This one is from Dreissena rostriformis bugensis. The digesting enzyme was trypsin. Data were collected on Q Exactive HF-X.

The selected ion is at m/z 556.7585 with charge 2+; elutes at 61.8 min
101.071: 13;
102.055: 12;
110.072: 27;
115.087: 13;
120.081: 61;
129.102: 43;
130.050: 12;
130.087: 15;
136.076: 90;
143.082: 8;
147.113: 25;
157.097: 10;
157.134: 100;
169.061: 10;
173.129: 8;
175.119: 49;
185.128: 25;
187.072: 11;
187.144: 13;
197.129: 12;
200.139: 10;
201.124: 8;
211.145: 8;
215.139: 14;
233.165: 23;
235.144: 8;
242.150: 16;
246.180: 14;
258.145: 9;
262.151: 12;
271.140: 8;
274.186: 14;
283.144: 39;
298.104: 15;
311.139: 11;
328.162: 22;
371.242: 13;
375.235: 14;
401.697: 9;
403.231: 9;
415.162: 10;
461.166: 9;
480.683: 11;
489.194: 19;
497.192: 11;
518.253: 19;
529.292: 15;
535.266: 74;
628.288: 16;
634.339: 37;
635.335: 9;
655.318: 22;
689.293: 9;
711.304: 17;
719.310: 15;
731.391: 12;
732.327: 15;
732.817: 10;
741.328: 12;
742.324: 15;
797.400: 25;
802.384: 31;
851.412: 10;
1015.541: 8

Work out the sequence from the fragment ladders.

The uncharged mass of the precursor at m/z 556.7585 (2+) is 1111.502 Da.

Beginning at water plus a proton (19.018), read the y ions from the C-terminus:
y1 175.119: +156.101 = R
y2 262.151: +87.032 = S
y3 375.235: +113.084 = L/I
y4 535.266: +160.031 = C(+57.02)
y5 634.339: +99.073 = V
y6 797.400: +163.061 = Y
Subtracting the last y ion from MH+: 315.11 = maybe E + W; order not shown

Sequence with mass gaps: [gap 315.11]YVC(+57.02)LSR. L stands for leucine or isoleucine, which have the same mass.

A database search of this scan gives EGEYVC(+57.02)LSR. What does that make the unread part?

315.11 = EGE (calculated 315.107)
Whole peptide: calculated 1111.497 Da, measured 1111.502.

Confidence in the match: 0.99
Peak identities: 136.076 Y immonium; 535.266 y4; 175.119 y1; 634.339 y5; 797.400 y6; 298.104 b3-H2O; 375.235 y3; 102.055 a1; 262.151 y2; 187.072 b2; 169.061 b2-H2O; 461.166 b4-H2O